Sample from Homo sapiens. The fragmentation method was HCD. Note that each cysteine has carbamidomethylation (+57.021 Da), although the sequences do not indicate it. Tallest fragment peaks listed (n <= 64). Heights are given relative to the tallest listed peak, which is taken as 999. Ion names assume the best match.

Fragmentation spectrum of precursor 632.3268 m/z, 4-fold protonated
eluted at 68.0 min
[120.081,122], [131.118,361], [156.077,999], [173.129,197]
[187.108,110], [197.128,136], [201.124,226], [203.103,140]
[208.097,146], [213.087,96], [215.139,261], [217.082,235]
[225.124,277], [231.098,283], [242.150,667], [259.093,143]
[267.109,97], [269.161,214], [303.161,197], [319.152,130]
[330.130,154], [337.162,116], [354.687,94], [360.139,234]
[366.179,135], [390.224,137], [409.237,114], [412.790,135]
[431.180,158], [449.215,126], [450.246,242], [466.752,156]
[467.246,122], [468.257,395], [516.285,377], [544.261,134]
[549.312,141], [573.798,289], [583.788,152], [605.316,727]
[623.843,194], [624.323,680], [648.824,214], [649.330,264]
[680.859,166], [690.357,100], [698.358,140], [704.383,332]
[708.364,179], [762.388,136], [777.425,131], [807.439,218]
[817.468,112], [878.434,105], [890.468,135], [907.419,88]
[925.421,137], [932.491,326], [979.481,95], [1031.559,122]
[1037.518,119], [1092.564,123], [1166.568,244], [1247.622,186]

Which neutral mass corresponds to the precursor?
First m/z − 1.00728, then × 4: 2525.278 Da.

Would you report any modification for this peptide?
Nope.

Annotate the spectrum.
156.077 → y(1) +H
269.161 → y(2) +I
468.257 → y(4) +AQ
605.316 → y(5) +H
303.161 → y(5)^2
704.383 → y(6) +V
817.468 → y(7) +L
409.237 → y(7)^2
932.491 → y(8) +D
466.752 → y(8)^2
1031.559 → y(9) +V
516.285 → y(9)^2
573.798 → y(10)^2 +D
624.323 → y(11)^2 +T
680.859 → y(12)^2 +I
762.388 → y(20)^3
242.150 → b(2) +LQ
708.364 → b(6)
354.687 → b(6)^2
807.439 → b(7) +V
1037.518 → b(9) +TE
1166.568 → b(10) +E
583.788 → b(10)^2
450.246 → y(4)-18
225.124 → b(2)-17
690.357 → b(6)-18
890.468 → b(8)-18
173.129 → TV-28 internal
197.128 → IT-18 internal
201.124 → TV internal
203.103 → TE-28 internal
213.087 → TE-18 internal
215.139 → IT internal
217.082 → TD internal
231.098 → TE internal
259.093 → EE internal
267.109 → EH internal
330.130 → DVD internal
337.162 → HAQ internal
360.139 → TEE internal
366.179 → VEH internal
431.180 → TDVD internal

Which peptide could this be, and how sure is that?
LQVEHTVTEEITDVDLVHAQIH (firm)

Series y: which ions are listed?
y1, y2, y4, y5, y6, y7, y8, y9, y10, y11, y12 and y20.

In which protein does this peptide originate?
Pyruvate carboxylase, mitochondrial (PC, P11498), residues 329 to 350.